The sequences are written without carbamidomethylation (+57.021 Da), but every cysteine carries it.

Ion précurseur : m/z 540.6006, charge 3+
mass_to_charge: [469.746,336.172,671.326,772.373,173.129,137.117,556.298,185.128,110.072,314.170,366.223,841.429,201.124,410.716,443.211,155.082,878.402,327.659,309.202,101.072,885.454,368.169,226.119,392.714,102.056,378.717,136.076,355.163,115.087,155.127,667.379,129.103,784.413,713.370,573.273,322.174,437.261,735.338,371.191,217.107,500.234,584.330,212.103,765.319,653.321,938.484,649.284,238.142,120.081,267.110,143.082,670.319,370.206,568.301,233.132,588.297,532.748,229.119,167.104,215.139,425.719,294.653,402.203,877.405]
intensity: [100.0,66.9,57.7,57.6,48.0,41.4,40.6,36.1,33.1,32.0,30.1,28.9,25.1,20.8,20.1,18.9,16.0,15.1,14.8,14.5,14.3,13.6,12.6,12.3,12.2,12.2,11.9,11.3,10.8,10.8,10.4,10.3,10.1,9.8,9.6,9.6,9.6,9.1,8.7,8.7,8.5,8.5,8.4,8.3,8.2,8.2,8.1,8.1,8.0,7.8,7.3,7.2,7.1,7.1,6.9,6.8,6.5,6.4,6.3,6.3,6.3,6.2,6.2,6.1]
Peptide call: NK[Label:13C(6)15N(2)]HEAM[Oxidation]ITDLEER[Label:13C(6)15N(4)] - 99%
Molecular formula: C53[13C]12H108N14[15N]6O25S
Monoisotopic mass: 1618.7740 Da
Precursor error: +3.7 ppm
Explained intensity: 40%
Cleavages seen: 8 of 12
From protein: Myosin-9 (MYH9, P35579)
Location: 1023-1035
Precursor neutral mass: 1618.780 Da
Order taken from the database: N1-A5
Ions assigned:
185.128	y1
314.170	y2
443.211	y3
556.298	y4
671.326	y5
336.172	y5++
772.373	y6
885.454	y7
588.297	b5
294.653	b5++
735.338	b6
368.169	b6++
532.748	b9++
653.321	y5-H2O
370.206	b3-H2O
371.191	b3-NH3
500.234	b4-NH3
102.056	imm(E)
110.072	imm(H)

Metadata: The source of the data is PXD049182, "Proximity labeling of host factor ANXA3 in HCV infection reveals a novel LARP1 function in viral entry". Experimental condition: organism: Homo sapiens; hepatitis C virus; strain: Huh7.5; material: cell lysate streptavidin pull-down; extract: biotinylated proteins, streptavidin enrichment, in-gel trypsin digest. Proteolysis was carried out with trypsin. Instrument and fragmentation method: Q Exactive, HCD.